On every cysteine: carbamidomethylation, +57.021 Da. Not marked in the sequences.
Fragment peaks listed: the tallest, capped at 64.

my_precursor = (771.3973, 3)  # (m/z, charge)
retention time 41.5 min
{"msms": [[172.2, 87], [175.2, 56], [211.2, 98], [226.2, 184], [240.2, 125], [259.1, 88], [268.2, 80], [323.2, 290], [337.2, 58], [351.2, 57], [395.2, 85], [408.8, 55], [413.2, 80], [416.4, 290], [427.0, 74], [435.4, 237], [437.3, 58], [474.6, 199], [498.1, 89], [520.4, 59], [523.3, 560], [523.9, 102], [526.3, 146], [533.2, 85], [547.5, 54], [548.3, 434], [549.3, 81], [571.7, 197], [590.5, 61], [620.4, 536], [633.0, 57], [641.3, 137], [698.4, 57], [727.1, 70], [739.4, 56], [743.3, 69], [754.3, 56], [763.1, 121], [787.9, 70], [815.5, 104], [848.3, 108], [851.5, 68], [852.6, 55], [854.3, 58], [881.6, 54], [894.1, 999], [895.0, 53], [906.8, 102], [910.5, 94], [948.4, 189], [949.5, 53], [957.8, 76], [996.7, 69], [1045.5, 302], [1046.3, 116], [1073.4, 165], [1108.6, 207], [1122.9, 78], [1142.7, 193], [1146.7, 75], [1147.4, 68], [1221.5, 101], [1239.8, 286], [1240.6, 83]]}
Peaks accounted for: 416.4 = y4 | 641.3 = y6 +PQ | 754.3 = y7 +L | 851.5 = y8 +P | 948.4 = y9 +P | 1045.5 = y10 +P | 523.3 = y10++ | 1142.7 = y11 +P | 571.7 = y11++ | 1239.8 = y12 +P | 620.4 = y12++ | 894.1 = y17++ | 259.1 = b2 +EE | 413.2 = b4 +PG | 526.3 = b5 +L | 848.3 = b8 +PPQ | 1073.4 = b10 +PQ | 787.9 = y15-H2O++ | 395.2 = b4-H2O | 949.5 = y9 M+1 | 1240.6 = y12 M+1
Match: EEPGLPPQPQPPPPPLPQPGDK (prob. 0.99)
Calculated monoisotopic mass: 2311.1848 Da | Explained intensity: 52% | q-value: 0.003 | Precursor neutral mass: 2311.170 Da | Residues the ladder does not order: P3-G4, P6-Q8, P9-Q10, P17-Q18, P19-K22

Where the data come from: The study's record names Homo sapiens and Human coronavirus OC43. The study maps the subcellular location of human proteins by immuno-capture of organelles and subcellular structures from HEK293 cells carrying CRISPR-introduced endogenous tags, followed by mass spectrometry. It also profiles how protein localization changes after infection with coronavirus OC43. A centrifugation-based nuclear/organelle/cytosol fractionation complements the immunoprecipitations. Conditions of this sample: strain: HEK293; material: cells. Cleaved with trypsin. Spectra from Orbitrap Fusion Lumos, fragmentation method HCD. Fragment tolerance: 0.5 m/z.